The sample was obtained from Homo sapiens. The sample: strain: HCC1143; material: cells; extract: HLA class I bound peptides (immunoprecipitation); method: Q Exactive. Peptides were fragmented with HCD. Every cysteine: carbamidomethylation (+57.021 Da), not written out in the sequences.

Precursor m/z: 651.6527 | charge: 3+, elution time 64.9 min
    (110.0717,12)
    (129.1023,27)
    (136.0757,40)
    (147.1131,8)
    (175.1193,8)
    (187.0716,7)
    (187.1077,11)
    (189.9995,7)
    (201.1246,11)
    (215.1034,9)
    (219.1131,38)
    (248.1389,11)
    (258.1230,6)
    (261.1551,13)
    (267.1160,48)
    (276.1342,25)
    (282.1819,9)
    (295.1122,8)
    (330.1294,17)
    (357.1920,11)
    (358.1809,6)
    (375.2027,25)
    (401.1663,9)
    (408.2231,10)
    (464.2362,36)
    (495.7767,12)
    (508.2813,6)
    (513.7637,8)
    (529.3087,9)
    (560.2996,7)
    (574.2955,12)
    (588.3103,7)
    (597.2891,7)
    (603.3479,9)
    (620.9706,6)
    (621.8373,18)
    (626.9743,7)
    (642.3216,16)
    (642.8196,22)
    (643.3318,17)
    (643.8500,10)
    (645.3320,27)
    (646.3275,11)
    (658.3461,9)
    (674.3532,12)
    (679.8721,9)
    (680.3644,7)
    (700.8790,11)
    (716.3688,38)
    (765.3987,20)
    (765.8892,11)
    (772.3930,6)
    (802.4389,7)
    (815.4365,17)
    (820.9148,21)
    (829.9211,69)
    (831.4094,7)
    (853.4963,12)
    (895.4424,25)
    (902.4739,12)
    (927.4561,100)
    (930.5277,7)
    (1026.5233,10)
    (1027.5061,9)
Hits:
#1 YMEENDQLKKGAAVDGGK	0.99
Chemical formula: C82H133N23O30S; Matched intensity: 32%; Taxon: Homo sapiens; Order not shown by the fragments: D6-L8, G11-D15
Fragment ions: y1+ (147.1131); y3+ (261.1551); y8+ (674.3532); y9+ (802.4389); y10+ (930.5277); y13++ (643.8500); y14++ (700.8790); y15++ (765.3987); y16++ (829.9211); y17++ (895.4424); b2+ (295.1122); y1-H2O+ (129.1023); y2-NH3+ (187.1077); y16-H2O++ (820.9148); a2+ (267.1160); imm. Y (136.0757)